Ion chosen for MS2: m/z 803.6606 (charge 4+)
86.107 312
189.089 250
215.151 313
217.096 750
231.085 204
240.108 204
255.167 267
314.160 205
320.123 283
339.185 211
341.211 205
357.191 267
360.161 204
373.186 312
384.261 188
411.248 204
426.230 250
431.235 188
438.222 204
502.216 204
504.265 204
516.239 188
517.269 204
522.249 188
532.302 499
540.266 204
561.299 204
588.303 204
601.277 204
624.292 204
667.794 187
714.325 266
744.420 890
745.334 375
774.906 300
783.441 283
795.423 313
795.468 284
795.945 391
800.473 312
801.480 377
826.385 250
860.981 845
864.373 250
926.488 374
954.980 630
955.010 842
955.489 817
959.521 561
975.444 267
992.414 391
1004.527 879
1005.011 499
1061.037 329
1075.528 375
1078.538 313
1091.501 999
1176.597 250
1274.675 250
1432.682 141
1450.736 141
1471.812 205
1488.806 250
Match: SELSGNFEQVIVGMMTPTVLYDVQELRR
Match confidence: good, 90%
Alternatives: none in contention
Modifications: none
Theoretical neutral mass: 3210.6053 Da
Precursor error: +2.5 ppm
Intensity explained: 28%
Bond coverage: 9 of 27
Protein's organism: Homo sapiens
Measured neutral mass: 3210.613 Da
Residues the ladder does not order: S1-E8, P17-D22, V23-R28
Fragment matches: y6 (800.473), y12 (1488.806), y13^2 (795.423), y15^2 (926.488), y16^2 (954.980), y17^2 (1004.527), b8 (864.373), b9 (992.414), b10 (1091.501), y6-NH3 (783.441), y12-NH3 (1471.812), a2 (189.089), y16^2 isotope (955.489)

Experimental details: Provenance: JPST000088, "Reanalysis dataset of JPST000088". The sample material stems from Homo sapiens. The protease here was trypsin. Acquired on TripleTOF 5600.